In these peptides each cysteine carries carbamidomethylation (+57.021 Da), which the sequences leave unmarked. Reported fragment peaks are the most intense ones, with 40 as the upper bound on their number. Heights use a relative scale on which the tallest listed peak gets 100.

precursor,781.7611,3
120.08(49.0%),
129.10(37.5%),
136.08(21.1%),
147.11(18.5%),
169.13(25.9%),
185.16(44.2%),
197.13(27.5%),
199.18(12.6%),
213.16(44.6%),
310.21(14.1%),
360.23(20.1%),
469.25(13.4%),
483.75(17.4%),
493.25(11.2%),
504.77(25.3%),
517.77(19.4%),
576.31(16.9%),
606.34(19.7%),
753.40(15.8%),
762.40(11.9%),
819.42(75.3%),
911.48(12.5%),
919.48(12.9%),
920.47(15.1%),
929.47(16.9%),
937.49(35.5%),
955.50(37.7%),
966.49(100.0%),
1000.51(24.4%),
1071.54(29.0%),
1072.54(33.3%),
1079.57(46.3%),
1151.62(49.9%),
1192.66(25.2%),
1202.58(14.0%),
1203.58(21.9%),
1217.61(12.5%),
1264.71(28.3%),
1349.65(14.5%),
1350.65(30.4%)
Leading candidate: IGANHLFTTPVLIFGTEEQKK
Estimated confidence: 99%
Alternative assignments: none
Theoretical neutral mass: 2342.2634 Da
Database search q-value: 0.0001
Measured neutral mass: 2342.261 Da
What each peak is:
y_1 147.11
y_6 762.40
y_7 819.42
y_8 966.49
y_8++ 483.75
y_9 1079.57
y_10 1192.66
b_5 493.25
b_6 606.34
b_7 753.40
b_9 955.50
b_11 1151.62
b_11++ 576.31
b_12 1264.71
y_1-H2O 129.10
b_9-H2O 937.49
b_9-H2O++ 469.25
b_10-H2O++ 517.77
internal PV-CO 169.13
internal VL-CO 185.16
internal PV 197.13
internal VL 213.16
internal PVL 310.21
imm(F) 120.08

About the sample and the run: Sample conditions: organism: Metallosphaera javensis; material: whole cells; treatment: none (host monoculture). The protease used was trypsin. Fragment spectra were generated by HCD and measured on Orbitrap Exploris 480.